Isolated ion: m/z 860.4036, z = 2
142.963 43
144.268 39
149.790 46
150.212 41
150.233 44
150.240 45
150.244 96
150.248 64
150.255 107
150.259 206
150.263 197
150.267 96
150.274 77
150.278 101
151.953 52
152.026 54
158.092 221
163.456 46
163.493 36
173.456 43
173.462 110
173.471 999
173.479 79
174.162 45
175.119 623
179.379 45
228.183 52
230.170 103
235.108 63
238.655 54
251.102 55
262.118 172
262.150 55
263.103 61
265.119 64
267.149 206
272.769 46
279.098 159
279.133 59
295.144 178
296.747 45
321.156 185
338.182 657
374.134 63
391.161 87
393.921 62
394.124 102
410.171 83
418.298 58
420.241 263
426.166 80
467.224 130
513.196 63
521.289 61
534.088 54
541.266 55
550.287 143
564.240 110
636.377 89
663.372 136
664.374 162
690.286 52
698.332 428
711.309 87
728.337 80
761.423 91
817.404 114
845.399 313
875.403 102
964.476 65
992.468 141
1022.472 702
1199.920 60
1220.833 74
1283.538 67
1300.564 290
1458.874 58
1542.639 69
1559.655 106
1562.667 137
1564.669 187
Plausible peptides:
* [+304.2054]-DYDFFFNEYR, 99%
Chemical formula: C75[13C]7H106N17[15N]O23; Monoisotopic mass: 1718.7883 Da; Precursor error: +2.5 ppm; Backbone bonds with an ion: 7 of 9; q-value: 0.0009; Protein: Inactive metallocarboxypeptidase ECM14 (ECM14, P38836); Species: Saccharomyces cerevisiae; Measured neutral mass: 1718.793 Da; Specificity: one end was not made by the enzyme; Residues the ladder does not order: Y2-D3, F6-N7
Fragment ions:
y1	175.119
y2	338.182
y3	467.224
y5	728.337
y6	875.403
y7	1022.472
y9	1300.564
b1	420.241
b3	698.332
b4	845.399
b5	992.468
y1-NH3	158.092
y2-NH3	321.156
y4-NH3	564.240
y5-NH3	711.309
y9-NH3	1283.538
a4	817.404
a5	964.476
int DF-CO	235.108
int YD-CO	251.102
int FN	262.118
int DF	263.103
int FF-CO	267.149
int YD	279.098
int FF	295.144
int FNE	391.161
int DFF	410.171
int YDF	426.166

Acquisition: Sample source (organism): Saccharomyces cerevisiae. Cleavage enzyme: trypsin. Fragmentation was done with HCD.